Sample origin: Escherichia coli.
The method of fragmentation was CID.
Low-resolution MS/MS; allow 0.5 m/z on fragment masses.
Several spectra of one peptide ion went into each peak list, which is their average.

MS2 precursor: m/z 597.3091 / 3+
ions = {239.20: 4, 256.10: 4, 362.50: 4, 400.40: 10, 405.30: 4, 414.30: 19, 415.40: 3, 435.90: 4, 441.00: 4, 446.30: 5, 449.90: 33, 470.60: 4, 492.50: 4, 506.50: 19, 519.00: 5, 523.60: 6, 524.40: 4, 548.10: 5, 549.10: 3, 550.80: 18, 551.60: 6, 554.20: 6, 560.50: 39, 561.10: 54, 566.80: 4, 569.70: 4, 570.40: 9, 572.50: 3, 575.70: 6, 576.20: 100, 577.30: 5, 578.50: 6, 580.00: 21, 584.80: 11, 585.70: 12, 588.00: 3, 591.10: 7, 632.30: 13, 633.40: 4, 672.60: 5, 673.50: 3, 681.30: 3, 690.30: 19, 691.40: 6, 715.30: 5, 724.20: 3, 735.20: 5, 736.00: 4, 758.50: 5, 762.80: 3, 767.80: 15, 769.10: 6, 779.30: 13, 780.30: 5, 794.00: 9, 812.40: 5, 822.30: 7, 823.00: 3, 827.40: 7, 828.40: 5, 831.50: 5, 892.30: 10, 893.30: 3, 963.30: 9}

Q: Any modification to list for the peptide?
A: Modified: yes (oxidation on M10).

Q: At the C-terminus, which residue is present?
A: K, lysine.

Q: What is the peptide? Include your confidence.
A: {"VRPHSIHALM(ox)GENGAGK": 0.99}

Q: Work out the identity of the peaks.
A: b2 (256.10) | b7^2+ (414.30) | y5 (446.30) | b8^2+ (449.90) | y11^2+ (550.80) | b10^2+ (580.00) | y7 (632.30) | y7 isotope (633.40) | b6 (690.30) | b6 isotope (691.40) | y15^2+ (767.80) | y8 (779.30) | y8 isotope (780.30) | b15^2+ (794.00) | b7 (827.40) | y9 (892.30) | y9 isotope (893.30) | y10 (963.30)

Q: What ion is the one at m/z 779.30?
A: m/z 779.30 is assigned as y8, that is, the last 8 residues (MGENGAGK), charge 1+.

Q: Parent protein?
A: Galactose/methyl galactoside import ATP-binding protein MglA (mglA, P0AAG8), residues 36 to 52.